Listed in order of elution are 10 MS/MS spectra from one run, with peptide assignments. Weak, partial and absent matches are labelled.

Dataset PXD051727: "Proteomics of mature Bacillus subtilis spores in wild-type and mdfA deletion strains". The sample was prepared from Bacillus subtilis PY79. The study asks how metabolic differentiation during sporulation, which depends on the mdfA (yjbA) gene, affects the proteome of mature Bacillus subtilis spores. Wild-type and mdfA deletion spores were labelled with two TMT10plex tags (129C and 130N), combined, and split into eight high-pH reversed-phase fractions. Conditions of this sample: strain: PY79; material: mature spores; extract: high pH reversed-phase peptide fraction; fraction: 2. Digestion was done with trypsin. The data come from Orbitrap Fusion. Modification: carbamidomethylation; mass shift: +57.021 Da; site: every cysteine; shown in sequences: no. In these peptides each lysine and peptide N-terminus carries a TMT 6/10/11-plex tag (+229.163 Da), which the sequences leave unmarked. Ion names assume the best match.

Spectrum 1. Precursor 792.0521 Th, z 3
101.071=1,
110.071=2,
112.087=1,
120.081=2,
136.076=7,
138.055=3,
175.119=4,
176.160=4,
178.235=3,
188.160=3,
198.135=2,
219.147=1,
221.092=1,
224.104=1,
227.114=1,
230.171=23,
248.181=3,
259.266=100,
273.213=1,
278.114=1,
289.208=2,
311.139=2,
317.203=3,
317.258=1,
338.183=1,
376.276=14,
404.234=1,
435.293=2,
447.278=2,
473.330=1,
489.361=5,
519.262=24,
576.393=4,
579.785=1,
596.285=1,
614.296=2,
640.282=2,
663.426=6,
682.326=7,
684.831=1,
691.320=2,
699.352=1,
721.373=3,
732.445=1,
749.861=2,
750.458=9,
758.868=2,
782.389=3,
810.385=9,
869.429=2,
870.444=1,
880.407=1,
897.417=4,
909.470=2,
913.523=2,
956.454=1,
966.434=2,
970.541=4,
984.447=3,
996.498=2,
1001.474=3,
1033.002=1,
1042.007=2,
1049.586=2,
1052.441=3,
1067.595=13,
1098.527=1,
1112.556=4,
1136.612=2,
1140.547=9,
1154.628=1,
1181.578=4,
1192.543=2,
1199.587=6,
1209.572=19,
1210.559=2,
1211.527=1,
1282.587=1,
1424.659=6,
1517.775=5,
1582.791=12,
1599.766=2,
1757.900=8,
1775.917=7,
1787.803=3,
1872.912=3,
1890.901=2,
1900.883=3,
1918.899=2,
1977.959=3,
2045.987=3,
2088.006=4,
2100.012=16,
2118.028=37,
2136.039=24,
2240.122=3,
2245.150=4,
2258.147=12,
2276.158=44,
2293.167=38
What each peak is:
376.276: y1 +K
489.361: y2 +I
576.393: y3 +S
663.426: y4 +S
750.458: y5 +S
913.523: y6 +Y
970.541: y7 +G
1067.595: y8 +P
317.203: b1 +S
404.234: b2 +S
519.262: b3 +D
682.326: b4 +Y
810.385: b5 +Q
897.417: b6 +S
984.447: b7 +S
1140.547: b8 +R
732.445: y5-18
1049.586: y8-18
1136.612: y9-98
1757.900: y14-98
966.434: b7-18
1209.572: b9-98
1787.803: b15-98
1900.883: b16-98
289.208: a1
782.389: a5
956.454: a7
1112.556: a8
101.071: imm Q
112.087: imm R-17
136.076: imm Y
230.171: cleaved tag
ID: SSDYQSSRS[Phospho]PGYSSSIK
Reliability: almost certain
Molecular formula: C92[13C]8H159N24[15N]2O38P
Cleavages seen: 16 of 16
Protein match: Spore coat protein B (cotB, P07789)
Observed mass: 2373.134 Da

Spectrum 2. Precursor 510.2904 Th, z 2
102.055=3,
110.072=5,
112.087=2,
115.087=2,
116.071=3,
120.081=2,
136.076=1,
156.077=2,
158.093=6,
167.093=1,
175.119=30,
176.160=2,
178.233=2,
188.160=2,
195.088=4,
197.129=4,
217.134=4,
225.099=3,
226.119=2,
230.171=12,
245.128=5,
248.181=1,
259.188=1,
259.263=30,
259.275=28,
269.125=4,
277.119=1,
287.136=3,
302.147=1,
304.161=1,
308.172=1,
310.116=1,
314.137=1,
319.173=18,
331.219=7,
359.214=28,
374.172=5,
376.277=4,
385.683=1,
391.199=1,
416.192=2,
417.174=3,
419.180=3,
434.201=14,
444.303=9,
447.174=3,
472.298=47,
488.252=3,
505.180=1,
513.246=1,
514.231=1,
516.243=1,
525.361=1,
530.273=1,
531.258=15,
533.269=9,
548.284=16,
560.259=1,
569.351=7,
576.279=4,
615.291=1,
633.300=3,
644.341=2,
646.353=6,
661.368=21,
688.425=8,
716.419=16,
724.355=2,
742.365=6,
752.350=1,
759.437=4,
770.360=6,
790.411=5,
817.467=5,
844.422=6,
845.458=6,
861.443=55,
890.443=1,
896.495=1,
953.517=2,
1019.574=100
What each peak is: no assignments
ID: unknown
Observed mass: 1018.566 Da

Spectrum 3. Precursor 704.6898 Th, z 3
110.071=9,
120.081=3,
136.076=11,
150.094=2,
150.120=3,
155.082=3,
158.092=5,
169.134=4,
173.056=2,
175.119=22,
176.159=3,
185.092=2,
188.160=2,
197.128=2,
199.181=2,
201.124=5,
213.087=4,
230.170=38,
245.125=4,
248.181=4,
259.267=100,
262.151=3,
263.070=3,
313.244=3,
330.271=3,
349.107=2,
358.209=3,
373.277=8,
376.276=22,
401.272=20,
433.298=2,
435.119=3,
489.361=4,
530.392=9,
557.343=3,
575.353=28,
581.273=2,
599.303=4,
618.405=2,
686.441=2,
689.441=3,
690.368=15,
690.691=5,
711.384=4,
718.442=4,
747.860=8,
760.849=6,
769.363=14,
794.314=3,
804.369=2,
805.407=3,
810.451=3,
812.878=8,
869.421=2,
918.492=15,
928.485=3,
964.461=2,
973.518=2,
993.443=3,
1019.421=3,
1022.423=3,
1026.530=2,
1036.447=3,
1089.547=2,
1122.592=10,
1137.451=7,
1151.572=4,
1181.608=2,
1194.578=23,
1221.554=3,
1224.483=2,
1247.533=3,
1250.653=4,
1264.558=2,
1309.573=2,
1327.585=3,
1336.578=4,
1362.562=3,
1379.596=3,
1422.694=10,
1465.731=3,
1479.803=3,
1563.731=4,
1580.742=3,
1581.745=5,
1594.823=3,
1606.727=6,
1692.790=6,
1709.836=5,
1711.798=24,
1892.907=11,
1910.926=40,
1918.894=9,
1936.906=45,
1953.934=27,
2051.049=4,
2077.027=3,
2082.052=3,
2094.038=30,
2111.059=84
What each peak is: no assignments
ID: no peptide assigned
Observed mass: 2111.048 Da

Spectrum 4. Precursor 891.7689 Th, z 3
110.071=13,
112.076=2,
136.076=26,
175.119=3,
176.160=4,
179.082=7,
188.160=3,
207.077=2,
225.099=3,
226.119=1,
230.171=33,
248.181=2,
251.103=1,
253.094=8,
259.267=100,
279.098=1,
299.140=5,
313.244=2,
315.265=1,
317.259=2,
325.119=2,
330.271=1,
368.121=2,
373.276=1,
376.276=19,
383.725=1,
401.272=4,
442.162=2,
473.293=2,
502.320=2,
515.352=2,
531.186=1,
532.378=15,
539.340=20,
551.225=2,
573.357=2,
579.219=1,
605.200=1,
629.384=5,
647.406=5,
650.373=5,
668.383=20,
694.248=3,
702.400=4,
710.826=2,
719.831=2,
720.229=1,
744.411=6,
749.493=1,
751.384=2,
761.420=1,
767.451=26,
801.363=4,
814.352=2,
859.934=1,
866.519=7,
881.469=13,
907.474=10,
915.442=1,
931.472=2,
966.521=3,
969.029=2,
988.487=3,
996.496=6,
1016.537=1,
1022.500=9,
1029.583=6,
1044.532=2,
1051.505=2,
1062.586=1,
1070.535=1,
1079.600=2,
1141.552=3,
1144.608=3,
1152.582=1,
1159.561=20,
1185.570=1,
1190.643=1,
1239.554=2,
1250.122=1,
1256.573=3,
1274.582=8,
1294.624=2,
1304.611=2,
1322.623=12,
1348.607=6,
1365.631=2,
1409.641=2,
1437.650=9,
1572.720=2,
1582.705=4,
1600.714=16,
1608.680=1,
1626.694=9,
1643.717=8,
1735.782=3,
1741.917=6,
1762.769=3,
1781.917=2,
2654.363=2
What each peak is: no assignments
ID: no peptide assigned
Observed mass: 2672.285 Da

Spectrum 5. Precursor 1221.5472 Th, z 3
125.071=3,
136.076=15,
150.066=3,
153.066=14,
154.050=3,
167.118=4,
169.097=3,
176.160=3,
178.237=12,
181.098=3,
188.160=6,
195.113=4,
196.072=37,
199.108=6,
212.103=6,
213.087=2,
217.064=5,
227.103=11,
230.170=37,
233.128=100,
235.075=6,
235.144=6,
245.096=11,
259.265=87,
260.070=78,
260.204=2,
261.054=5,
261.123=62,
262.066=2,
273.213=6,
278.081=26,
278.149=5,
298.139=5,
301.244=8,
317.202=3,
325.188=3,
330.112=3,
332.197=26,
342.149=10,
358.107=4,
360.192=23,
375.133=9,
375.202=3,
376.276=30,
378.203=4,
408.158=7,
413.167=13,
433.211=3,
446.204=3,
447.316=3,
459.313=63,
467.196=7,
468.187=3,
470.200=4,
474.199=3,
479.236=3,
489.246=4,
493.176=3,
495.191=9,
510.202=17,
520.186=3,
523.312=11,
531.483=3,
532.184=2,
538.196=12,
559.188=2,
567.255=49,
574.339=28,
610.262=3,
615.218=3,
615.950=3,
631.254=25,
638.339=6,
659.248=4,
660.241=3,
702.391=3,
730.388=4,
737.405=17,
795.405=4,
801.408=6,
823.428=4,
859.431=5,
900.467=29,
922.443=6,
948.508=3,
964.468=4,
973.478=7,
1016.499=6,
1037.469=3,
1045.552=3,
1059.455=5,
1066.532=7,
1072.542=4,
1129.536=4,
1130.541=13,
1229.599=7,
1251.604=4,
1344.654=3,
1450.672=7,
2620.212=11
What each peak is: no assignments
ID: no peptide assigned
Observed mass: 3661.620 Da

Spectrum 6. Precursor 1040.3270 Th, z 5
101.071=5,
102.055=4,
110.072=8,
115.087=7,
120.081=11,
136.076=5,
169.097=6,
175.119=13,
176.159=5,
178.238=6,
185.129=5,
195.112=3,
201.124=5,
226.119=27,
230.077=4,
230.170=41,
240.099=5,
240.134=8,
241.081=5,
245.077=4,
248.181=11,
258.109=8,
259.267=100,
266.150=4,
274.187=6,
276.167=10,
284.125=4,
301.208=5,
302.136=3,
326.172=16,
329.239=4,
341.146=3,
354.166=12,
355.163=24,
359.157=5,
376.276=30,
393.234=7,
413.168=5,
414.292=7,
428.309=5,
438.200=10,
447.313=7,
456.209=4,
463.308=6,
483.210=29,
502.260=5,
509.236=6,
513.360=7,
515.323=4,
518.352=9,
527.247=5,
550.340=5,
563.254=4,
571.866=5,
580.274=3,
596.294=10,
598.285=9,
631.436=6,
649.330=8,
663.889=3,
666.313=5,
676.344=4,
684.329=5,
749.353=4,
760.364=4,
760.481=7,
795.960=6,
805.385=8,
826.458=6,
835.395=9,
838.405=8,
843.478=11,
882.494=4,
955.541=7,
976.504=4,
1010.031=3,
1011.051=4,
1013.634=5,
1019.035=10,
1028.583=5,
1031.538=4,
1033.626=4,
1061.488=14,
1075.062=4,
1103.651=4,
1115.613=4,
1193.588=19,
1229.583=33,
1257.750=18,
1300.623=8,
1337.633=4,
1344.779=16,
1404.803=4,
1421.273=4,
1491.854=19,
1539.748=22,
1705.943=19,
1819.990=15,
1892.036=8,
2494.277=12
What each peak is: no assignments
ID: no confident match
Observed mass: 5196.599 Da

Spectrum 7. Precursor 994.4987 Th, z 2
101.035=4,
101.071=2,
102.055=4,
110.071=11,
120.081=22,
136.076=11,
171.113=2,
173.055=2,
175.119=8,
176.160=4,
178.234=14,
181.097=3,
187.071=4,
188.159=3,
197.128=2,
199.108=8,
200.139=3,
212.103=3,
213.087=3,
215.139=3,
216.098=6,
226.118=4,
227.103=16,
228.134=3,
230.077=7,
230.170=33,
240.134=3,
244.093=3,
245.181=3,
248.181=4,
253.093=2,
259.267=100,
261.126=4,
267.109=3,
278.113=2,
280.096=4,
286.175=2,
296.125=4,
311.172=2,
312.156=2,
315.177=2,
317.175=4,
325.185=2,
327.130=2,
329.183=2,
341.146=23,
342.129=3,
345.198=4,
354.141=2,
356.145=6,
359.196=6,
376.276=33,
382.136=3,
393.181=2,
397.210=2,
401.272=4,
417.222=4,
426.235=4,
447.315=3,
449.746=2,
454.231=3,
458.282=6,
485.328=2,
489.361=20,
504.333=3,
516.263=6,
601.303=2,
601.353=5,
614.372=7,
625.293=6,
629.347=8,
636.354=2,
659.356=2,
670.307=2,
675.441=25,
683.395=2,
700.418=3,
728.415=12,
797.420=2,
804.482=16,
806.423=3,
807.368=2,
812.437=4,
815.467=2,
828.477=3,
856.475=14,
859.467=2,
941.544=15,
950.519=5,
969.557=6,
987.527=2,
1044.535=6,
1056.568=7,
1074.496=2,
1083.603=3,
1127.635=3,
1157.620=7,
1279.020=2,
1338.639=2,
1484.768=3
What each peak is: no assignments
ID: not identified
Observed mass: 1986.983 Da

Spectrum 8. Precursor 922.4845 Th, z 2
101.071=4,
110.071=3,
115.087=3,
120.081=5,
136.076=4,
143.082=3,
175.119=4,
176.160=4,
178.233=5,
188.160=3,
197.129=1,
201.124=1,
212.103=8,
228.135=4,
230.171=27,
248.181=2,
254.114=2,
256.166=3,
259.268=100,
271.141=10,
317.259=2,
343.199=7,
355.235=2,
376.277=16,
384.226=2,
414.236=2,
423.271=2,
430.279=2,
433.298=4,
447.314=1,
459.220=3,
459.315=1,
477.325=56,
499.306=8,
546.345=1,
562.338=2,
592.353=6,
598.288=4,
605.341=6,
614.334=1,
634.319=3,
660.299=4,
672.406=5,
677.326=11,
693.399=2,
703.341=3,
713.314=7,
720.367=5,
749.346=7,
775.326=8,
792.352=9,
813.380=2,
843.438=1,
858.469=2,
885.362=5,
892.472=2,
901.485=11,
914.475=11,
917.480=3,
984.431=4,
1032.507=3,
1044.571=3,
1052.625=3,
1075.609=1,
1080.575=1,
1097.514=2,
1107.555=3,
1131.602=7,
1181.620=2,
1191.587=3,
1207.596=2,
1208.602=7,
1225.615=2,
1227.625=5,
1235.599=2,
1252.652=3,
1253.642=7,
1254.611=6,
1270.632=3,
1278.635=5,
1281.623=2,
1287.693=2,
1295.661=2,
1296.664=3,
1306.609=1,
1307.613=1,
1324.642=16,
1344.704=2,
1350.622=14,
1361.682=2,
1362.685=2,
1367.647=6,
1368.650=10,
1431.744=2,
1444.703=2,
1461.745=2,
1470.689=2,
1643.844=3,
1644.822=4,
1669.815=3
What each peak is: no assignments
ID: no reliable match
Observed mass: 1842.954 Da

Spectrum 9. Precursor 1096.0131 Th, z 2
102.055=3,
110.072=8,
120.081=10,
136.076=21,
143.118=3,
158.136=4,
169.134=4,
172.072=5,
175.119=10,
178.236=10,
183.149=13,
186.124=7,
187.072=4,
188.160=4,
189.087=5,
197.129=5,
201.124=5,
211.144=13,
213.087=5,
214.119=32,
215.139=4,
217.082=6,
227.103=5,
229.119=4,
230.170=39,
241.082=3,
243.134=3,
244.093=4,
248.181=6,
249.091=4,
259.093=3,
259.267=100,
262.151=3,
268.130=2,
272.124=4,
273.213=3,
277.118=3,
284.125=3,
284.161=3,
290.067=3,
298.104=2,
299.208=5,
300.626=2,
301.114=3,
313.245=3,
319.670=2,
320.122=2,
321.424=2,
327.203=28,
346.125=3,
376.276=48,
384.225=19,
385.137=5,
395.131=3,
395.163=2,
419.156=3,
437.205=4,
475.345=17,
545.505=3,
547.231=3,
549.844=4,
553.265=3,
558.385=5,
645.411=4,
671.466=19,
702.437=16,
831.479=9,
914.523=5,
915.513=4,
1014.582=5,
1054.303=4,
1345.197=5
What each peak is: no assignments
ID: none found
Observed mass: 2190.012 Da

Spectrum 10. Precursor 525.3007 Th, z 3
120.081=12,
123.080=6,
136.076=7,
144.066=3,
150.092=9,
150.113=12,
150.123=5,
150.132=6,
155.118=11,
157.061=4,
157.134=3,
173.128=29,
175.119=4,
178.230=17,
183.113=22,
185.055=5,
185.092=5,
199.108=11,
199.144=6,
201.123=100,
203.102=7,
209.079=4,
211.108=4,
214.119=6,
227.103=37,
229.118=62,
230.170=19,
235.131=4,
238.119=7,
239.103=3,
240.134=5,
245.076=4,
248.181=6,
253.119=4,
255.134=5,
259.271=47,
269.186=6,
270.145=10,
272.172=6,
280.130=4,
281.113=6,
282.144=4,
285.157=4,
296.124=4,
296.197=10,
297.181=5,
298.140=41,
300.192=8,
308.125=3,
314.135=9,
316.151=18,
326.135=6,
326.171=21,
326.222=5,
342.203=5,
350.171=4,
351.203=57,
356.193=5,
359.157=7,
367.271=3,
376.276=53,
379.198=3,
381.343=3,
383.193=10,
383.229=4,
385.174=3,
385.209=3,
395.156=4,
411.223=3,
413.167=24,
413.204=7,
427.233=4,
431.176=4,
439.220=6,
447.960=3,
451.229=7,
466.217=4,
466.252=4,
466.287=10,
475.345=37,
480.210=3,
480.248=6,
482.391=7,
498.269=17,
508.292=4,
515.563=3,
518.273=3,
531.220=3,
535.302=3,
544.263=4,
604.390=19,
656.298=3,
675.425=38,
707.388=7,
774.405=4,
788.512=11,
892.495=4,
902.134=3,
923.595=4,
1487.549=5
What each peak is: no assignments
ID: unassigned
Observed mass: 1572.880 Da